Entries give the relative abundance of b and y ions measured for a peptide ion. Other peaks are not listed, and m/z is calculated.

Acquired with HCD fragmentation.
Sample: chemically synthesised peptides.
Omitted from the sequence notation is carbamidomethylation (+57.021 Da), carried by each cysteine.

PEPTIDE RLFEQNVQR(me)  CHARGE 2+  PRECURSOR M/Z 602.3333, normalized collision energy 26
1047.5582, 330 (y8); 1015.5320, 1000 (b8); 934.4741, 150 (y7); 887.4734, 390 (b7); 788.4050, 230 (b6); 674.3621, 70 (b5); 658.3631, 650 (y5); 546.3035, 630 (b4); 444.2403, 150 (b7^2+); 417.2609, 60 (b3)
394.7061, 50 (b6^2+); 189.1346, 910 (y1)

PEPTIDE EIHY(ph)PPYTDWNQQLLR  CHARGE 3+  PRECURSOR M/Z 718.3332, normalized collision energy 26
1196.4659, 520 (b9); 1173.6011, 290 (y9); 1081.4391, 140 (b8); 1072.5535, 380 (y8); 989.9404, 50 (b15^2+); 980.3914, 440 (b7); 957.5265, 410 (y7); 933.3984, 120 (b14^2+); 876.8563, 60 (b13^2+); 812.8270, 60 (b12^2+)
771.4471, 1000 (y6); 748.7977, 70 (b11^2+); 720.2753, 180 (b5); 691.7763, 180 (b10^2+); 657.4042, 640 (y5); 623.2225, 450 (b4); 598.7366, 150 (b9^2+); 587.3042, 190 (y9^2+); 541.2231, 130 (b8^2+); 536.7803, 120 (y8^2+)
529.3456, 500 (y4); 490.6993, 140 (b7^2+); 479.2669, 290 (y7^2+); 409.1677, 240 (b6^2+); 401.2871, 360 (y3); 386.2272, 60 (y6^2+); 380.1928, 50 (b3); 360.6413, 60 (b5^2+); 288.2030, 350 (y2); 175.1190, 430 (y1)

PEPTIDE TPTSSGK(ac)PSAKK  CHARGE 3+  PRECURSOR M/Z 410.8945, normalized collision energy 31
1032.5684, 30 (y10); 931.5208, 60 (y9); 844.4887, 90 (y8); 757.4567, 70 (y7); 701.3464, 10 (b7); 700.4352, 20 (y6); 565.3142, 40 (y11^2+); 531.2409, 30 (b6); 530.3297, 1000 (y5); 516.7878, 70 (y10^2+)
474.2195, 50 (b5); 466.2640, 80 (y9^2+); 433.2769, 190 (y4); 422.7480, 70 (y8^2+); 387.1874, 50 (b4); 379.2320, 30 (y7^2+); 350.7213, 20 (y6^2+); 346.2449, 90 (y3); 300.1554, 40 (b3); 275.2078, 100 (y2)
265.6685, 220 (y5^2+); 199.1077, 180 (b2); 147.1128, 70 (y1)

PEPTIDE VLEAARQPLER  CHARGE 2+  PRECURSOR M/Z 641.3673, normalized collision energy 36
1107.6157, 470 (b10); 978.5731, 150 (b9); 768.4363, 190 (b7); 642.3569, 370 (y5); 640.3777, 220 (b6); 591.8331, 170 (y10^2+); 535.2911, 100 (y9^2+); 514.2984, 440 (y4); 470.7698, 600 (y8^2+); 435.2512, 40 (y7^2+)
413.2395, 40 (b4); 384.7218, 30 (b7^2+); 342.2024, 130 (b3); 304.1616, 30 (y2); 213.1598, 480 (b2); 175.1190, 1000 (y1)

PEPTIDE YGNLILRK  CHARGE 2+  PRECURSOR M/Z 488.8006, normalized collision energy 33
830.4883, 40 (b7); 813.5305, 950 (y7); 756.5090, 500 (y6); 642.4661, 500 (y5); 561.3031, 20 (b5); 529.3820, 1000 (y4); 448.2191, 90 (b4); 416.2980, 540 (y3); 407.2689, 310 (y7^2+); 378.7581, 160 (y6^2+)
335.1350, 610 (b3); 321.7367, 40 (y5^2+); 303.2139, 140 (y2); 221.0921, 380 (b2); 147.1128, 140 (y1)

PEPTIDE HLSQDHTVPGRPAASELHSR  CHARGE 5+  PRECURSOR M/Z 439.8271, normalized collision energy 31
967.4955, 140 (y9); 865.4401, 70 (y16^2+); 842.4135, 70 (b16^2+); 799.4057, 80 (y7); 739.3972, 180 (y14^2+); 728.3686, 30 (y6); 718.3267, 30 (b6); 688.8733, 100 (y13^2+); 648.9927, 70 (y18^3+); 641.3365, 50 (y5)
639.3391, 1000 (y12^2+); 590.8127, 110 (y11^2+); 581.2678, 300 (b5); 561.9448, 30 (b16^3+); 538.9535, 20 (y15^3+); 518.9305, 60 (b15^3+); 512.2939, 200 (y4); 489.9199, 30 (b14^3+); 484.2514, 110 (y9^2+); 466.2408, 30 (b4)
459.7250, 60 (b8^2+); 426.5618, 370 (y12^3+); 410.1908, 220 (b7^2+); 400.2065, 200 (y7^2+); 399.2099, 730 (y3); 364.6879, 60 (y6^2+); 359.6670, 290 (b6^2+); 338.1823, 60 (b3); 321.1719, 20 (y5^2+); 262.1510, 600 (y2)
256.6506, 300 (y4^2+); 251.1503, 520 (b2); 200.1086, 470 (y3^2+); 175.1190, 170 (y1)

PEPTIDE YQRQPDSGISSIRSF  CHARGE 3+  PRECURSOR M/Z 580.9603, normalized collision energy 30
1068.5320, 10 (y10); 1045.5061, 40 (b9); 953.5051, 90 (y9); 932.4221, 330 (b8); 875.4006, 40 (b7); 866.4730, 90 (y8); 809.4516, 70 (y7); 789.4052, 90 (y14^2+); 788.3686, 80 (b6); 725.3759, 180 (y13^2+)
696.3675, 1000 (y6); 609.3355, 260 (y5); 583.2960, 30 (y11^2+); 576.2889, 110 (b4); 566.7727, 20 (b10^2+); 523.2567, 30 (b9^2+); 522.3035, 110 (y4); 466.7147, 130 (b8^2+); 448.2303, 40 (b3); 438.2039, 40 (b7^2+)
409.2194, 50 (y3); 394.6879, 90 (b6^2+); 348.6874, 40 (y6^2+); 292.1292, 50 (b2); 288.6481, 20 (b4^2+); 166.0863, 20 (y1)

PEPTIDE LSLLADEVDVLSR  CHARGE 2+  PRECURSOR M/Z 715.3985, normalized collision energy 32
1316.7056, 60 (y12); 1229.6736, 80 (y11); 1116.5895, 370 (y10); 1003.5055, 1000 (y9); 932.4683, 550 (y8); 817.4414, 220 (y7); 688.3988, 160 (y6); 589.3304, 150 (y5); 474.3035, 160 (y4); 427.2915, 30 (b4)
375.2350, 70 (y3); 314.2074, 200 (b3); 262.1510, 60 (y2); 201.1234, 160 (b2); 175.1190, 30 (y1)

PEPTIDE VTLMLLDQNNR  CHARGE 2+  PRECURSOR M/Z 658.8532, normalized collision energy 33
1217.6307, 60 (y10); 1116.5830, 310 (y9); 1003.4990, 640 (y8); 872.4584, 890 (y7); 759.3744, 1000 (y6); 646.2903, 660 (y5); 558.3320, 30 (b5); 531.2634, 460 (y4); 502.2531, 30 (y8^2+); 445.2479, 90 (b4)
436.7329, 20 (y7^2+); 403.2048, 100 (y3); 314.2074, 180 (b3); 289.1619, 40 (y2); 201.1234, 220 (b2); 175.1190, 70 (y1)

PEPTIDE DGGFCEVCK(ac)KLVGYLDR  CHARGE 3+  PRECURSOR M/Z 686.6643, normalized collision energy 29
1392.7667, 10 (y11); 1293.6984, 40 (y10); 1133.6677, 30 (y9); 1095.4233, 30 (b9); 963.5622, 120 (y8); 943.4686, 110 (y15^2+); 914.9579, 120 (y14^2+); 841.4236, 1000 (y13^2+); 835.4672, 240 (y7); 765.2872, 40 (b7)
761.4083, 410 (y12^2+); 722.3832, 370 (y6); 696.8870, 270 (y11^2+); 668.8049, 40 (b11^2+); 666.2188, 40 (b6); 647.3528, 340 (y10^2+); 623.3148, 810 (y5); 612.2628, 20 (b10^2+); 567.3375, 50 (y9^2+); 566.2933, 90 (y4)
537.1762, 40 (b5); 482.2847, 60 (y8^2+); 403.2299, 40 (y3); 377.1456, 110 (b4); 290.1459, 10 (y2); 230.0771, 330 (b3); 175.1190, 150 (y1); 173.0557, 160 (b2)

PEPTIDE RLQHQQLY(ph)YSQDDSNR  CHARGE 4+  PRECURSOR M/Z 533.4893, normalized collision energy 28
904.5112, 10 (b7); 791.4271, 20 (b6); 734.3064, 50 (y6); 699.3217, 60 (b10^2+); 663.3685, 40 (b5); 655.8057, 210 (b9^2+); 606.2478, 520 (y5); 574.2740, 1000 (b8^2+); 535.3099, 70 (b4); 491.2209, 270 (y4)
466.5502, 100 (b10^3+); 452.7592, 330 (b7^2+); 398.2510, 40 (b3); 396.2172, 180 (b6^2+); 376.1939, 220 (y3); 367.6568, 30 (y6^2+); 332.1879, 30 (b5^2+); 289.1619, 40 (y2); 175.1190, 30 (y1)

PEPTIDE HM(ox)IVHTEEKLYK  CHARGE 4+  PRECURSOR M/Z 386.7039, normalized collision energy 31
910.4880, 60 (y7); 809.4404, 90 (y6); 680.3978, 130 (y5); 634.3130, 60 (b5); 573.8113, 110 (y9^2+); 561.2740, 80 (b9^2+); 551.3552, 90 (y4); 524.2771, 260 (y8^2+); 497.2541, 420 (b4); 466.5676, 40 (b11^3+)
455.7477, 240 (y7^2+); 432.7053, 180 (b7^2+); 423.2602, 510 (y3); 412.2131, 40 (b10^3+); 398.1856, 340 (b3); 382.8766, 30 (y9^3+); 368.1840, 190 (b6^2+); 349.8538, 120 (y8^3+); 340.7025, 90 (y5^2+); 317.6601, 280 (b5^2+)
310.1761, 1000 (y2); 304.1675, 100 (y7^3+); 285.1016, 360 (b2); 276.1812, 50 (y4^2+); 249.1307, 20 (b4^2+); 212.1337, 140 (y3^2+); 147.1128, 850 (y1)

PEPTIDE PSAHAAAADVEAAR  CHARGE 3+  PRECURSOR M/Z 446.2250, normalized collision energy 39
944.4796, 70 (y10); 873.4424, 70 (y9); 802.4053, 130 (y8); 792.3635, 160 (b9); 731.3682, 160 (y7); 677.3365, 40 (b8); 660.3311, 330 (y6); 606.2994, 180 (b7); 545.3042, 540 (y5); 535.2623, 230 (b6)
464.2252, 320 (b5); 446.2358, 1000 (y4); 437.2249, 20 (y9^2+); 396.6854, 90 (b9^2+); 393.1881, 600 (b4); 339.1719, 50 (b8^2+); 317.1932, 650 (y3); 303.6534, 220 (b7^2+); 273.1557, 40 (y5^2+); 268.1348, 610 (b6^2+)
256.1292, 50 (b3); 246.1561, 160 (y2); 232.6162, 730 (b5^2+); 197.0977, 380 (b4^2+); 185.0921, 30 (b2); 175.1190, 570 (y1)

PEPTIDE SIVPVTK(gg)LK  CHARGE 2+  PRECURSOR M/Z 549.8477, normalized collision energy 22
898.5720, 110 (y7); 799.5036, 1000 (y6); 702.4509, 20 (y5); 603.3824, 30 (y4); 449.7896, 350 (y7^2+); 400.2554, 490 (y6^2+); 300.1918, 310 (b3); 201.1234, 420 (b2)